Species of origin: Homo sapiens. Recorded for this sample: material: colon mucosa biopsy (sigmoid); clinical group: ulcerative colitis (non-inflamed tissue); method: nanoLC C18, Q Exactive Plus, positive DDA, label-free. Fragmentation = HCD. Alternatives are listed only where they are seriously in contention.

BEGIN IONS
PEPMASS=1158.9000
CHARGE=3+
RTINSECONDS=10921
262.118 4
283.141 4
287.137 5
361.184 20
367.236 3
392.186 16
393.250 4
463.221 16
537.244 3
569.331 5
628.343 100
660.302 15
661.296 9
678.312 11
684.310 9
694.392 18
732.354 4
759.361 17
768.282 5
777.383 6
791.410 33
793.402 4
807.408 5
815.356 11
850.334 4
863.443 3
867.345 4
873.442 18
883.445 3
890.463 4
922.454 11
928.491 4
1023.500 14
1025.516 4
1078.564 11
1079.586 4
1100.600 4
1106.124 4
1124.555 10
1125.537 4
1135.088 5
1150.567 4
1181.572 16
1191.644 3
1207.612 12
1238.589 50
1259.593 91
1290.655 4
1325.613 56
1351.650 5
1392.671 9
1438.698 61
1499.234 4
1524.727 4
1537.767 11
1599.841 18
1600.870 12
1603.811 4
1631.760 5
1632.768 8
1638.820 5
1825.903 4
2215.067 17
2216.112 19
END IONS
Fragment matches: [(361.184, "y3"), (628.343, "y6"), (791.410, "y7"), (922.454, "y8"), (1023.500, "y9"), (1124.555, "y10"), (1181.572, "y11"), (1238.589, "y12"), (1325.613, "y13"), (1438.698, "y14"), (1537.767, "y15"), (1638.820, "y16"), (392.186, "int. DLY"), (463.221, "int. DLYA")]
Possible peptides:
* IMKC(cam)DVDIRKDLYAN(deam)TVLSGGTTMYPGIADR | 60%
* IMKC(cam)DVDIRKDLYANTVLSGGTTMYPGIADR via the M+1 peak | 30%